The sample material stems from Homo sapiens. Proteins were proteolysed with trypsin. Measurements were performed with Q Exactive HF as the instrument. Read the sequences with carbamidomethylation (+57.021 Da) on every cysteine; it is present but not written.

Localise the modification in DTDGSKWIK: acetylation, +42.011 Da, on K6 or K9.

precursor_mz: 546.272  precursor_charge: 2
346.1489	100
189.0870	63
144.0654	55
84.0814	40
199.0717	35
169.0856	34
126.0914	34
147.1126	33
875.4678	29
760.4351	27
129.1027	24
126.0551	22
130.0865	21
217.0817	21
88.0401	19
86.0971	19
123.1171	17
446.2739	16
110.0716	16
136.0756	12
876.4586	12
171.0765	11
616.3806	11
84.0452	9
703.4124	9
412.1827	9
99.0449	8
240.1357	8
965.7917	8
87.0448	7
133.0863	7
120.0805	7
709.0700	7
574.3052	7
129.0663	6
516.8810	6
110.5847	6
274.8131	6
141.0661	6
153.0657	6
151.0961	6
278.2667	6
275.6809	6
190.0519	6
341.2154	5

The modification must be on K6, not on K9, to fit y1 at 147.1126 and y3 at 446.2739. The modification resides on K6; written in full, DTDGSK(+42.01)WIK.

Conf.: 0.99
Peak labels: 147.1126 is y1 | 446.2739 is y3 | 616.3806 is y4 | 703.4124 is y5 | 760.4351 is y6 | 875.4678 is y7 | 217.0817 is b2 | 129.1027 is y1-H2O | 130.0865 is y1-NH3 | 199.0717 is b2-H2O | 88.0401 is a1 | 189.0870 is a2 | 84.0814 is immonium K-NH3 | 86.0971 is immonium L/I | 126.0914 is immonium K(ac)-NH3